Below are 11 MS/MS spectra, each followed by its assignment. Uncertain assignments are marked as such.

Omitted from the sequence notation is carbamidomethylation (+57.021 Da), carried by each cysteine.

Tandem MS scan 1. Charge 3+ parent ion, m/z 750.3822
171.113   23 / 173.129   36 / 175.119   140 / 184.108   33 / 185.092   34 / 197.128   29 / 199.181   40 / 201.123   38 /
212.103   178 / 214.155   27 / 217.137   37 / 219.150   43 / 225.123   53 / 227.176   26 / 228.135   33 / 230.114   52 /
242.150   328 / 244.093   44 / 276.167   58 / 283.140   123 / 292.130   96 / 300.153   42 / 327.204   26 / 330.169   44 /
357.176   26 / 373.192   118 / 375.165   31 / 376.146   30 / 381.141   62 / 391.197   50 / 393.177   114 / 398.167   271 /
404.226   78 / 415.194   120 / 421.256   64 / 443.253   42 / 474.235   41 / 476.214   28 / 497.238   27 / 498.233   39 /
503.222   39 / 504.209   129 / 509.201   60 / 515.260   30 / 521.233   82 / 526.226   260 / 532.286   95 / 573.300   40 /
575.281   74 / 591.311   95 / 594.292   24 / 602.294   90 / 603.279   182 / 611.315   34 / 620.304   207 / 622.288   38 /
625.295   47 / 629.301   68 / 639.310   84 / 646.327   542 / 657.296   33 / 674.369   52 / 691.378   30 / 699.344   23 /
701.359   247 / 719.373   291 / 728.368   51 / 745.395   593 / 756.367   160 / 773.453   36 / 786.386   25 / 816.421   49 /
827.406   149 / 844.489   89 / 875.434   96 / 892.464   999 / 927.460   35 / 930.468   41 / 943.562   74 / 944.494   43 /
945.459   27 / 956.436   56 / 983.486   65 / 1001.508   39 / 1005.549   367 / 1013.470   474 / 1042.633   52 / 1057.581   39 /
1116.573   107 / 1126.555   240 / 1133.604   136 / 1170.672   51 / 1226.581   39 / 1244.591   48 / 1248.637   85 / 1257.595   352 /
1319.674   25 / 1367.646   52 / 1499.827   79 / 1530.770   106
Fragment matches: 175.12: y1, 276.17: y2, 404.23: y3, 532.29: y4, 646.33: y5, 745.40: y6, 892.46: y7, 1005.55: y8, 1133.60: y9, 1248.64: y10, 1319.67: y11, 1530.77: y13, 230.11: b2, 393.18: b3, 521.23: b4, 620.30: b5, 719.37: b6, 816.42: b7, 930.47: b8, 1001.51: b9, 1244.59: b11, 515.26: y4-NH3, 629.30: y5-NH3, 728.37: y6-NH3, 875.43: y7-NH3, 1116.57: y9-NH3, 212.10: b2-H2O, 375.17: b3-H2O, 376.15: b3-NH3, 503.22: b4-H2O, 504.21: b4-NH3, 602.29: b5-H2O, 603.28: b5-NH3, 701.36: b6-H2O, 983.49: b9-H2O, 1226.58: b11-H2O, 691.38: a6, 197.13: internal VP, 214.16: internal QL-CO, 228.14: internal QV, 242.15: internal QL, 244.09: internal DQ, 283.14: internal PNA, 292.13: internal YQ, 327.20: internal QVV, 357.18: internal DQL, 391.20: internal YQV, 398.17: internal PNAD, 526.23: internal PNADQ, 639.31: internal PNADQL
Putative peptide: QTYQVVPNADQLFVNQQTR
Est. probability: 99%
Other contenders: none

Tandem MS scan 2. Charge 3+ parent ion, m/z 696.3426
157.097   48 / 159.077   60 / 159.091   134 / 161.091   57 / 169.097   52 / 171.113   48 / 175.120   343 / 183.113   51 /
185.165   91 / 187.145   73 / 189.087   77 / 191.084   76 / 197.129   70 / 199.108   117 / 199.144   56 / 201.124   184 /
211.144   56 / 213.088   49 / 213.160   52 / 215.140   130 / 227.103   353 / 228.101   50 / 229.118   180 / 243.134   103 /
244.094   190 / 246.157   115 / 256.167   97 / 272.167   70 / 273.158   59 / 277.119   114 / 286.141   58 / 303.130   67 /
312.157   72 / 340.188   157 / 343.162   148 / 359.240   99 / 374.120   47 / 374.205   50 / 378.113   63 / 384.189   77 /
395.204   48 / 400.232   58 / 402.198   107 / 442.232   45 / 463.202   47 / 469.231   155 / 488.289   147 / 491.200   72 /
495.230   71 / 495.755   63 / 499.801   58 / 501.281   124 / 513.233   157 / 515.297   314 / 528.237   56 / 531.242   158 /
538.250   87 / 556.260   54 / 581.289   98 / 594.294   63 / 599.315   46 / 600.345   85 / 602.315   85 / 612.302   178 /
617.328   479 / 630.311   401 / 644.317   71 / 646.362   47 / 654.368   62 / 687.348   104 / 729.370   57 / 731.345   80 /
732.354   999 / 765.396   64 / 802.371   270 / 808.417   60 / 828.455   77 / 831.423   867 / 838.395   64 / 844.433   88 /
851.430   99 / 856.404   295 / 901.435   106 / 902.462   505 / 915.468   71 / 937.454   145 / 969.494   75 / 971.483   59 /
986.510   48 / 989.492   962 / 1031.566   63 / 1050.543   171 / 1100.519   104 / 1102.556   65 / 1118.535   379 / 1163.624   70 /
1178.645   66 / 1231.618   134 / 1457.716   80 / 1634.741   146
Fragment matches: 175.12: y1, 246.16: y2, 359.24: y3, 488.29: y4, 617.33: y5, 732.35: y6, 831.42: y7, 902.46: y8, 989.49: y9, 1118.54: y10, 1231.62: y11, 1457.72: y13, 189.09: b2, 303.13: b4, 402.20: b5, 531.24: b6, 630.31: b7, 856.40: b9, 969.49: b10, 599.32: y5-H2O, 971.48: y9-H2O, 1100.52: y10-H2O, 228.10: b3-H2O, 384.19: b5-H2O, 513.23: b6-H2O, 612.30: b7-H2O, 838.40: b9-H2O, 161.09: a2, 374.21: a5, 602.32: a7, 157.10: internal GV, 159.08: internal SA, 171.11: internal AV, 197.13: internal VP, 199.11: internal PE-CO, 201.12: internal VE-CO, 215.14: internal EI-CO, 227.10: internal PE, 229.12: internal VE, 243.13: internal EI, 286.14: internal GVE, 340.19: internal PEI, 343.16: internal GGVE, 374.12: internal DEE, 469.23: internal PEIE, 556.26: internal PEIES
Putative peptide: TSGGVEVPEIESAVDEELAR
Est. probability: 99%
Other contenders: none

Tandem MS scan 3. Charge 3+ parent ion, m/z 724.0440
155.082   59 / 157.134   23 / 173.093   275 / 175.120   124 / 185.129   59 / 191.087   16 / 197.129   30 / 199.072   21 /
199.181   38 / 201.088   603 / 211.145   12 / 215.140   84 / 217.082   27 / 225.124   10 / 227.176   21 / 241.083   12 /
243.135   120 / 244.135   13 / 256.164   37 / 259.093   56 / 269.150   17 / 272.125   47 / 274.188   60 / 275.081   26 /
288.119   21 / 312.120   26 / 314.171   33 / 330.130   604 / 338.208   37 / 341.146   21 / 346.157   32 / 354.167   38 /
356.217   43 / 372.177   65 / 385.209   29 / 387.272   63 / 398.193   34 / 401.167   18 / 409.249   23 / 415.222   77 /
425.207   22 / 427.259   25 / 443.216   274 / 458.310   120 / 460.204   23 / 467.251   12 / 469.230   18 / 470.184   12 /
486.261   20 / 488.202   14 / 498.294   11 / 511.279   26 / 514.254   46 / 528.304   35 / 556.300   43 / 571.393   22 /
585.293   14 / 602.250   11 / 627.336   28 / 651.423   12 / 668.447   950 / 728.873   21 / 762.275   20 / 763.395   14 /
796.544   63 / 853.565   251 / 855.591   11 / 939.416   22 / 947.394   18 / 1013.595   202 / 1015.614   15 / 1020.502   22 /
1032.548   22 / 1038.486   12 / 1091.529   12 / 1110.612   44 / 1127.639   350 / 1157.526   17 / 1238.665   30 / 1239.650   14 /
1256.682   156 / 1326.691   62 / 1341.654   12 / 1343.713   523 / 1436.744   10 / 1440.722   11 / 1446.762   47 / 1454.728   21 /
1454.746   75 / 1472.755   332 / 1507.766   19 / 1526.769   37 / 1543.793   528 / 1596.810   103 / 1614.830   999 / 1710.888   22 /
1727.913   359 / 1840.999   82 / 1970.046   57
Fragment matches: 175.12: y1, 274.19: y2, 387.27: y3, 458.31: y4, 571.39: y5, 668.45: y6, 796.54: y7, 853.57: y8, 1013.60: y9, 1127.64: y10, 1256.68: y11, 1343.71: y12, 1472.76: y13, 1543.79: y14, 1614.83: y15, 1727.91: y16, 1841.00: y17, 1970.05: y18, 201.09: b2, 330.13: b3, 443.22: b4, 556.30: b5, 627.34: b6, 1157.53: b11, 651.42: y6-NH3, 1110.61: y10-NH3, 1238.67: y11-H2O, 1239.65: y11-NH3, 1326.69: y12-NH3, 1454.75: y13-H2O, 1526.77: y14-NH3, 763.40: y14-H2O++, 1596.81: y15-H2O, 1710.89: y16-NH3, 312.12: b3-H2O, 425.21: b4-H2O, 173.09: a2, 415.22: a4, 528.30: a5, 157.13: internal IA-CO, 185.13: internal IA, 199.07: internal ES-H2O, 199.18: internal LI-CO, 211.15: internal PI, 215.14: internal EL-CO, 217.08: internal ES, 225.12: internal EL-H2O, 227.18: internal LI, 241.08: internal EE-H2O, 243.14: internal EL, 256.16: internal IAA, 259.09: internal EE, 272.13: internal AAE, 275.08: internal NC, 288.12: internal AES, 338.21: internal ELI-H2O, 346.16: internal CGK, 354.17: internal EEL-H2O, 356.22: internal ELI, 372.18: internal EEL, 385.21: internal IAAE, 427.26: internal ELIA
Putative peptide: AEELIAAESENCGKPIALVR
Est. probability: 99%
Other contenders: none

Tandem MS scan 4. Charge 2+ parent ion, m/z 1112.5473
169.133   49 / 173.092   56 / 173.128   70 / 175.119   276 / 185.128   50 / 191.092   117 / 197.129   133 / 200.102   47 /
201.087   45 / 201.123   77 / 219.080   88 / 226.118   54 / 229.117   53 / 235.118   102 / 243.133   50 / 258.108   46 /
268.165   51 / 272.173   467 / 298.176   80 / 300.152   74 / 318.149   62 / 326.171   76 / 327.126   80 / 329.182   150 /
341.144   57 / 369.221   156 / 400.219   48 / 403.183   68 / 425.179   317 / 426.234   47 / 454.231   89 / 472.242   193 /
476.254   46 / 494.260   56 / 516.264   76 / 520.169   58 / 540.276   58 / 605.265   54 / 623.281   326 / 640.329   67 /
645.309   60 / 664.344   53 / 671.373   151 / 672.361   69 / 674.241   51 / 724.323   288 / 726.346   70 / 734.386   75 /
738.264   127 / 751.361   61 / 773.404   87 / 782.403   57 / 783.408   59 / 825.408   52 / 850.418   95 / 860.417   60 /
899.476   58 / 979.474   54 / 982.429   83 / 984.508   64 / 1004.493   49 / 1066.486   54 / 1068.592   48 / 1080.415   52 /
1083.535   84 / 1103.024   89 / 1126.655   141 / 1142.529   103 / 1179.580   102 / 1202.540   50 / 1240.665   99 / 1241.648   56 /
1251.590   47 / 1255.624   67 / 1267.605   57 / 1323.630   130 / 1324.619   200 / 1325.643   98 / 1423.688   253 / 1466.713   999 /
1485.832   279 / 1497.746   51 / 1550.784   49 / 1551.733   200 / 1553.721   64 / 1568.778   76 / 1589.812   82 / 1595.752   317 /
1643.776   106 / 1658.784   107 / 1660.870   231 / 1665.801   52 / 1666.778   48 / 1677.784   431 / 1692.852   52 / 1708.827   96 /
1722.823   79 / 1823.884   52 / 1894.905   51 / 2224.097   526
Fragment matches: 175.12: y1, 751.36: y7, 850.42: y8, 979.47: y9, 1142.53: y10, 1255.62: y11, 1466.71: y13, 1595.75: y14, 1708.83: y15, 516.26: b5, 197.13: b2-H2O, 298.18: b3-H2O, 1658.78: b15-NH3, 2224.10: prec, 341.14: internal EPN, 403.18: internal TTAE, 454.23: internal IEPN
Putative peptide: ITTAEIEPNLYEVTTSTGER
Est. probability: 90%
Other contenders: none

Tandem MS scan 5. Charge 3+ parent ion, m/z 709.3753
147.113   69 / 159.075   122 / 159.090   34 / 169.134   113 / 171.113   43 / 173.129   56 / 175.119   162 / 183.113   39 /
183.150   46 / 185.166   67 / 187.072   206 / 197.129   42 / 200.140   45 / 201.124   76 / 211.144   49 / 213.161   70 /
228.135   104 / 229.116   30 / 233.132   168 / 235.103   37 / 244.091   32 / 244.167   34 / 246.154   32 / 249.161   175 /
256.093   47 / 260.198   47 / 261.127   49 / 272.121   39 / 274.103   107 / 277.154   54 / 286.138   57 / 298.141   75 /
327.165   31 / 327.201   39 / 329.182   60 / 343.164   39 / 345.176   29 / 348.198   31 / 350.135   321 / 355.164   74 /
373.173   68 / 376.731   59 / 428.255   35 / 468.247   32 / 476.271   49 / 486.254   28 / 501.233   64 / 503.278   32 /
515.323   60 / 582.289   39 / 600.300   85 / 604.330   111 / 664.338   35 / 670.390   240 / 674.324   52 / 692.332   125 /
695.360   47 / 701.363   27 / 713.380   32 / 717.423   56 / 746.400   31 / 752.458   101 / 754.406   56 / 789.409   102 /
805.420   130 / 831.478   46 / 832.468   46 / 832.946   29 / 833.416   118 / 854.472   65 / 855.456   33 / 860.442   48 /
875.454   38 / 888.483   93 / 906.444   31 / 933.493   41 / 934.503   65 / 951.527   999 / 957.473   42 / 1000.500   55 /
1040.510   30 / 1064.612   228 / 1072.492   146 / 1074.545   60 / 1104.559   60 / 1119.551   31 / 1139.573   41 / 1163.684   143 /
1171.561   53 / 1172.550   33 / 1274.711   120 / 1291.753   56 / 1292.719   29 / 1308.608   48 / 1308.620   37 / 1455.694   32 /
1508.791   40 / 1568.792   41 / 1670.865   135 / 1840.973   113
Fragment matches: 147.11: y1, 260.20: y2, 503.28: y4, 604.33: y5, 717.42: y6, 854.47: y7, 951.53: y8, 476.27: y8++, 1064.61: y9, 1163.68: y10, 1291.75: y11, 832.47: y15++, 187.07: b2, 350.14: b3, 486.25: y4-NH3, 934.50: y8-NH3, 1274.71: y11-NH3, 860.44: b16-H2O++, 159.08: a2, 256.09: internal GDT-H2O, 274.10: internal GDT, 286.14: internal LGD, 327.20: internal VQV, 329.18: internal TVQ, 373.17: internal GDTV, 428.26: internal TVQV
Putative peptide: GEYLGDTVQVIPHITNEIK
Est. probability: 99%
Other contenders: none

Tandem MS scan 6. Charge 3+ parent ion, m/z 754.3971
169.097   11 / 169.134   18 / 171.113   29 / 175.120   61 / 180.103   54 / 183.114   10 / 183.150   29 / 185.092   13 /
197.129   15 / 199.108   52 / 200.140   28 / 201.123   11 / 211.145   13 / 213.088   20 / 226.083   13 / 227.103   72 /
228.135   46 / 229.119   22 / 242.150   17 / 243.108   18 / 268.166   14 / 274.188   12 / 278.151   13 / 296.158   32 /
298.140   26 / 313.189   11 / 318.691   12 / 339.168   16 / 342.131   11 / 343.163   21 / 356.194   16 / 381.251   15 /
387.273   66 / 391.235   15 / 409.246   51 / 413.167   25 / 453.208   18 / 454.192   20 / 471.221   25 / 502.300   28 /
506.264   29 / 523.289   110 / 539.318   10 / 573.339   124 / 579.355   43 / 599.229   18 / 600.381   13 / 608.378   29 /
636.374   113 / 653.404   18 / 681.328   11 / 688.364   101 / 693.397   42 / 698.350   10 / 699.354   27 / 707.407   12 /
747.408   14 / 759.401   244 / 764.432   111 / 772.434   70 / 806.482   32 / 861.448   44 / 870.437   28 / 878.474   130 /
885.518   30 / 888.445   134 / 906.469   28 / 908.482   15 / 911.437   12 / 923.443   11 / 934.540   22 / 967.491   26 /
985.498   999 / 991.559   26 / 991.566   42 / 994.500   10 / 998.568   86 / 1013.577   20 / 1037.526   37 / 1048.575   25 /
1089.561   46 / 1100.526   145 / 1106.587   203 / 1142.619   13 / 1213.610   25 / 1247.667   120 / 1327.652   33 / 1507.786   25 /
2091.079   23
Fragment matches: 175.12: y1, 274.19: y2, 387.27: y3, 502.30: y4, 573.34: y5, 688.36: y6, 759.40: y7, 888.45: y8, 985.50: y9, 1100.53: y10, 1213.61: y11, 1327.65: y12, 2091.08: y19, 171.11: b2, 268.17: b3, 579.36: b6, 693.40: b7, 806.48: b8, 934.54: b9, 1048.58: b10, 870.44: y8-H2O, 967.49: y9-H2O, 1037.53: y19-NH3++, 169.10: internal AP, 185.09: internal DP-CO, 199.11: internal PT, 200.14: internal IN-CO, 201.12: internal LD-CO, 213.09: internal DP, 227.10: internal PE, 228.14: internal IN, 229.12: internal LD, 242.15: internal IQ, 243.11: internal QN, 298.14: internal PEA, 342.13: internal DPE, 343.16: internal NLD, 356.19: internal NIQ, 409.25: internal PPTI, 413.17: internal DPEA, 471.22: internal QNLD, 523.29: internal PPTIN, 539.32: internal PTINI, 599.23: internal PEADAD, 636.37: internal PPTINI
Putative peptide: VAPPTINIQNLDPEADADIVR
Est. probability: 99%
Other contenders: none

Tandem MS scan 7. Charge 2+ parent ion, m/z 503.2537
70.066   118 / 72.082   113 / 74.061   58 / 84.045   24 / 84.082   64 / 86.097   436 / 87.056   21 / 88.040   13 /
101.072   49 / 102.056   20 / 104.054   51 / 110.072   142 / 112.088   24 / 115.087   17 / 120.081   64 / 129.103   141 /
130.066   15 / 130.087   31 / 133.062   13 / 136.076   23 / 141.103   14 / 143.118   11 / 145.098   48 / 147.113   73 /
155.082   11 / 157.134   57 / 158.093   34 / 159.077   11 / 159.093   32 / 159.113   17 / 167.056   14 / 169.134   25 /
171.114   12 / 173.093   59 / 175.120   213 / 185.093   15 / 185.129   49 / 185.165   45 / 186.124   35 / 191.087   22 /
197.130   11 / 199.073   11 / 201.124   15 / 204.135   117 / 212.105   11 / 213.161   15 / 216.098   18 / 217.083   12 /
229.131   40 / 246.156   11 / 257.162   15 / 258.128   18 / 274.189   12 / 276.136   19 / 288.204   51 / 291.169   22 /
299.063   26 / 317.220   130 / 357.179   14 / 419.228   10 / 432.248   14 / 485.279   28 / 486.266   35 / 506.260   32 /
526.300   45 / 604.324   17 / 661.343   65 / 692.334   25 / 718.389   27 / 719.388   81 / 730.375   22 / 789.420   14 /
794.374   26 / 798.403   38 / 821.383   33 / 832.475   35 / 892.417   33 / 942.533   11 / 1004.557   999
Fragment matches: 147.11: y1, 204.14: y2, 291.17: y3, 419.23: y4, 506.26: y5, 692.33: y6, 821.38: y7, 892.42: y8, 185.13: b2, 129.10: y1-H2O, 130.09: y1-NH3, 186.12: y2-H2O, 157.13: a2, 84.05: imm(E-H2O), 84.08: imm(K-NH3), 86.10: imm(L/I), 101.07: imm(Q), 102.06: imm(E), 159.09: imm(W)
Putative peptide: IAEWSQSGK
Est. probability: 99%
Other contenders: none

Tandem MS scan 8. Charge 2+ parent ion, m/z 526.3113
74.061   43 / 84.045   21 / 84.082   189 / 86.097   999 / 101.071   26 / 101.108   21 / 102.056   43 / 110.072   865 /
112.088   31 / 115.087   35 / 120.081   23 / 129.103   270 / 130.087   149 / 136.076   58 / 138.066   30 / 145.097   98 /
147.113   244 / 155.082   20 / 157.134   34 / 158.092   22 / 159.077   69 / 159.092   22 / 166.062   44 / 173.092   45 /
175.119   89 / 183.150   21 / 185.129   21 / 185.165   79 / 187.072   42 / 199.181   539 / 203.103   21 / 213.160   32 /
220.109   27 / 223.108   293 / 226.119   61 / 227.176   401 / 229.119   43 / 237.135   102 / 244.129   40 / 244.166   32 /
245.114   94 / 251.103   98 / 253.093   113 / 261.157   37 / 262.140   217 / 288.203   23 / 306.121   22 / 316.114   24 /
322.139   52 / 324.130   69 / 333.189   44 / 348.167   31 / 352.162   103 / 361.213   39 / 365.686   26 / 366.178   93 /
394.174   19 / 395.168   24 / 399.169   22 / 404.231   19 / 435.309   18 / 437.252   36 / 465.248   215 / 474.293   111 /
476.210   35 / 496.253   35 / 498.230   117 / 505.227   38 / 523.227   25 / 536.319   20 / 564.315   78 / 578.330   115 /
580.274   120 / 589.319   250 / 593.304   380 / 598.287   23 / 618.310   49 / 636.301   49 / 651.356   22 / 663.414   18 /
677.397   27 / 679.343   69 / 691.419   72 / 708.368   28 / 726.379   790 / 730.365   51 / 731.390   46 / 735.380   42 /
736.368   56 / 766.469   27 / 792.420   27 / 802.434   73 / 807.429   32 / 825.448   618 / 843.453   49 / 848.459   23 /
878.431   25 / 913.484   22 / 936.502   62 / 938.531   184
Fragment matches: 147.11: y1, 262.14: y2, 361.21: y3, 474.29: y4, 589.32: y5, 726.38: y6, 825.45: y7, 938.53: y8, 227.18: b2, 578.33: b5, 691.42: b6, 129.10: y1-H2O, 130.09: y1-NH3, 244.13: y2-H2O, 245.11: y2-NH3, 708.37: y6-H2O, 199.18: a2, 185.17: internal LV-CO, 213.16: internal LV, 229.12: internal DL, 237.14: internal VH, 253.09: internal HD, 352.16: internal VHD, 366.18: internal HDL, 465.25: internal LVHD, 84.08: imm(K-NH3), 86.10: imm(L/I), 101.11: imm(K), 110.07: imm(H)
Putative peptide: LLVHDLVDK
Est. probability: 99%
Other contenders: none

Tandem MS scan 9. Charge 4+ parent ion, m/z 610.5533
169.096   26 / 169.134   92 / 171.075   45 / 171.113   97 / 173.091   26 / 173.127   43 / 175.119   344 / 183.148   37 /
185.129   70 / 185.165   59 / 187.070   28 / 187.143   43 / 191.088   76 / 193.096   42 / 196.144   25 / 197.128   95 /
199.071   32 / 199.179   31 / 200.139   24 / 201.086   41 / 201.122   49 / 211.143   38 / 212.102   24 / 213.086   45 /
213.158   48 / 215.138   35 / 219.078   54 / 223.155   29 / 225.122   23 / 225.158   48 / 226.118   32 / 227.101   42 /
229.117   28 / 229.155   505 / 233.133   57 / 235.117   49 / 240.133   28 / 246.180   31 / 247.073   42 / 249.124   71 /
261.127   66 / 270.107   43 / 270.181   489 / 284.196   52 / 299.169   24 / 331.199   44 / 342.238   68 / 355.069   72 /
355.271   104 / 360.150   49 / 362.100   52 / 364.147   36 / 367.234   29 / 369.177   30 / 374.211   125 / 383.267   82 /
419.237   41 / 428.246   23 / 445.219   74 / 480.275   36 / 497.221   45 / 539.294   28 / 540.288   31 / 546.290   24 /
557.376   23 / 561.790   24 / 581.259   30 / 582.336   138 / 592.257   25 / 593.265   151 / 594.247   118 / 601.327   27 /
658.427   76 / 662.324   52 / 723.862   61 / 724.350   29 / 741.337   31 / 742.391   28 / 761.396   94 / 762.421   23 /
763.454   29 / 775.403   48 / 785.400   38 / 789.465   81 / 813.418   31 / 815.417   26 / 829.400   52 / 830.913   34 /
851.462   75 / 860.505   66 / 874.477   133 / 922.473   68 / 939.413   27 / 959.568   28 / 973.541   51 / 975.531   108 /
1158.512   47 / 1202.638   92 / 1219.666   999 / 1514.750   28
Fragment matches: 246.18: y2, 480.28: y4, 829.40: y7, 1158.51: y10, 1514.75: y13, 185.13: b2, 741.34: b8, 229.16: y2-NH3
Putative peptide: IAESGGPELADKLEAEGYEAYVK
Est. probability: 90%
Other contenders: none

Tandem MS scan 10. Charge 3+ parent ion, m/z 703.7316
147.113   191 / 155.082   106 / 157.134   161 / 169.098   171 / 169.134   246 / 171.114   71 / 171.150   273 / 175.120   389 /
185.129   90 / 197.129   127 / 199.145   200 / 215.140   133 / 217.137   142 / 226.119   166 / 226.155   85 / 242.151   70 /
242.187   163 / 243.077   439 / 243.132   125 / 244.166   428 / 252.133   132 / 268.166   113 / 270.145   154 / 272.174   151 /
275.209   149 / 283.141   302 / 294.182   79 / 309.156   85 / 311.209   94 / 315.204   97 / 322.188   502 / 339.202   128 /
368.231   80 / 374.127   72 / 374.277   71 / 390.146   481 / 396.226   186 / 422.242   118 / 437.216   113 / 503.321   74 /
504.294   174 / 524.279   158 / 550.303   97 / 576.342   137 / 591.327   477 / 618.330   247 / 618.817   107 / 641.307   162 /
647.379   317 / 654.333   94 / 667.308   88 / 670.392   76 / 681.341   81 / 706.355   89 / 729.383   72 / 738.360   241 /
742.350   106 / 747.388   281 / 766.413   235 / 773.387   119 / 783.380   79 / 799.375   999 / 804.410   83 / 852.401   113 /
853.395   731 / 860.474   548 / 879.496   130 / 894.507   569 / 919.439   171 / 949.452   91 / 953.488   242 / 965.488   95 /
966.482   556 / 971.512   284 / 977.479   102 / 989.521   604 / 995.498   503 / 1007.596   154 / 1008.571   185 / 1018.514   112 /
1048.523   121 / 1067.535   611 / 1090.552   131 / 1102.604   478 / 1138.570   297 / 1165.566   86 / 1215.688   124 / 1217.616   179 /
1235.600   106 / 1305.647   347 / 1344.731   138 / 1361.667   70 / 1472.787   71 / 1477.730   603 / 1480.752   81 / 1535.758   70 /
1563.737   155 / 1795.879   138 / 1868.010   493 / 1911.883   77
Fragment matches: 147.11: y1, 275.21: y2, 374.28: y3, 503.32: y4, 747.39: y6, 860.47: y7, 989.52: y8, 1102.60: y9, 1215.69: y10, 1344.73: y11, 1472.79: y12, 1868.01: y16, 242.19: b2, 894.51: b8, 1007.60: b9, 729.38: y6-H2O, 971.51: y8-H2O, 268.17: internal LPG, 283.14: internal PGQ, 396.23: internal LPGQ
Putative peptide: KLPGQIQEILELEDEVKK
Est. probability: 99%
Other contenders: none

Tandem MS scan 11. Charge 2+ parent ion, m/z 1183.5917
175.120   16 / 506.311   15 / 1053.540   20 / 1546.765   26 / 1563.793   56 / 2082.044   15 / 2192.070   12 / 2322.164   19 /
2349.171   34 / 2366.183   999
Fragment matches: 175.12: y1, 506.31: y4, 1053.54: y9, 1563.79: y13, 2192.07: b19, 1546.77: y13-NH3, 2366.18: prec
Putative peptide: GVEFLQEPQERPYGTEAIFR
Est. probability: 60%
Other contenders: none

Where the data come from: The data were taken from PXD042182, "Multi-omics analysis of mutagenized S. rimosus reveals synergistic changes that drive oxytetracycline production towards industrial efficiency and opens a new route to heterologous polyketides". Sample origin: Streptomyces rimosus subsp. rimosus. Protease for the digest: trypsin. Measurements were performed with Q Exactive HF as the instrument. Where isotope peaks gave a fragment's charge, it was converted to its singly charged m/z.